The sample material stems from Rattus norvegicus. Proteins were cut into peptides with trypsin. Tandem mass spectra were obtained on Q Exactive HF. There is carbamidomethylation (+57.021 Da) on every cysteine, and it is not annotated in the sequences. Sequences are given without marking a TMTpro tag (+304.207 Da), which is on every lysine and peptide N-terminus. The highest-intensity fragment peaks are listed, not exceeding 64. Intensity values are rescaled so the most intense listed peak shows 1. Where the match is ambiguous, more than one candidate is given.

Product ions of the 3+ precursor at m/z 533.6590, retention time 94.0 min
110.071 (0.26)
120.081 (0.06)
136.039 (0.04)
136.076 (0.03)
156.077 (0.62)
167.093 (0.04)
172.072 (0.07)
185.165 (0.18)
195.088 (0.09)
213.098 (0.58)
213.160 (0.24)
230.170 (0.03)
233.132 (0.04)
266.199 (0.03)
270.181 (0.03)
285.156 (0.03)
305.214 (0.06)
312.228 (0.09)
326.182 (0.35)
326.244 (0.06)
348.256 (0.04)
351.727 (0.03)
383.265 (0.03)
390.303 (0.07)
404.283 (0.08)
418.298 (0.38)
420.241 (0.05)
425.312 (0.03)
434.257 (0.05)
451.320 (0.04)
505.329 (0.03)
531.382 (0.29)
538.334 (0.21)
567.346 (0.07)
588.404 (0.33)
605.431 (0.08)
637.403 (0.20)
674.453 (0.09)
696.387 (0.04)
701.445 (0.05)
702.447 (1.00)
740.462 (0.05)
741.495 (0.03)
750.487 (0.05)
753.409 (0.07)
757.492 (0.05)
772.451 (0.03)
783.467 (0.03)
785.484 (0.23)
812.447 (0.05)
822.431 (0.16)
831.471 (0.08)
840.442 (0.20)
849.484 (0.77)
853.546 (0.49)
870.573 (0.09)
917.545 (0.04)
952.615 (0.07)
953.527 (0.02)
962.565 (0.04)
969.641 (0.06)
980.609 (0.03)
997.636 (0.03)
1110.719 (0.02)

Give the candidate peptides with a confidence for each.
LLGNM(+15.99)IVIVLGH
Assignment confidence: 99%

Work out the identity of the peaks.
[(702.447, "b4+"), (849.484, "b5+"), (156.077, "y1+"), (213.098, "y2+"), (418.298, "b1+"), (326.182, "y3+"), (588.404, "b3+"), (531.382, "b2+"), (110.071, "immonium H"), (213.160, "IV internal"), (785.484, "b5-CH4SO+"), (538.334, "y5+"), (637.403, "y6+"), (185.165, "IV-CO internal"), (312.228, "VIV internal"), (674.453, "a4+"), (195.088, "y2-H2O+"), (831.471, "b5-H2O+"), (172.072, "GN internal"), (390.303, "a1+"), (305.214, "whole tag"), (326.244, "IVI internal"), (750.487, "y7+"), (962.565, "b6+"), (285.156, "LGN internal"), (425.312, "IVIV internal"), (997.636, "b7-CH4SO+"), (270.181, "VLG internal"), (383.265, "IVLG internal"), (1110.719, "b8-CH4SO+")]

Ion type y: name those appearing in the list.
y1, y2, y3, y5, y6 and y7.

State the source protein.
Hemoglobin subunit beta-2 (P11517), residues 106 to 117 (not unique: other genes encoding it, 1).